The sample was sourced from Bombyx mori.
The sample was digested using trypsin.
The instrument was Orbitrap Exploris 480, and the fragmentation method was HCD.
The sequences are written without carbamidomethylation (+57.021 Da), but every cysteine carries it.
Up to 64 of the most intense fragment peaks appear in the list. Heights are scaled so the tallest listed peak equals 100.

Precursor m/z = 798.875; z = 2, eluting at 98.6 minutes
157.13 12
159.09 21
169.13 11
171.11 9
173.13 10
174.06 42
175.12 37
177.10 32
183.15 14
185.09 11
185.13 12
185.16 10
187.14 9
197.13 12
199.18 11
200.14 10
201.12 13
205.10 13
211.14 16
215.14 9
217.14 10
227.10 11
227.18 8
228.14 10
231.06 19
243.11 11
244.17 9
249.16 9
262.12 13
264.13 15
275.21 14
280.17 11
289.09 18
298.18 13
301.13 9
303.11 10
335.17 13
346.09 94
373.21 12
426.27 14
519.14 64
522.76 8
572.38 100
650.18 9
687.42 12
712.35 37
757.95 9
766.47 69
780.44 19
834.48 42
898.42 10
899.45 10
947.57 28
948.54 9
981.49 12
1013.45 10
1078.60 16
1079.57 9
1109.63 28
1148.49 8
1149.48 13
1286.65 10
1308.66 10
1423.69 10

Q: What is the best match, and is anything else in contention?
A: (ac)-MDDDMIFDPSLKK
Reliability: 90%

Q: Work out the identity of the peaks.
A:
| m/z | ion |
|---|---|
| 275.21 | y2 |
| 572.38 | y5 |
| 687.42 | y6 |
| 834.48 | y7 |
| 947.57 | y8 |
| 1078.60 | y9 |
| 1308.66 | y11 |
| 1423.69 | y12 |
| 712.35 | y12 2+ |
| 174.06 | b1 |
| 289.09 | b2 |
| 519.14 | b4 |
| 650.18 | b5 |
| 280.17 | internal-PSL-H2O |
| 298.18 | internal-PSL |
| 346.09 | internal-DDD |
| 426.27 | internal-PSLK |

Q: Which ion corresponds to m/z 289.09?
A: m/z 289.09 represents b2, namely the first 2 residues (MD), charge 1+.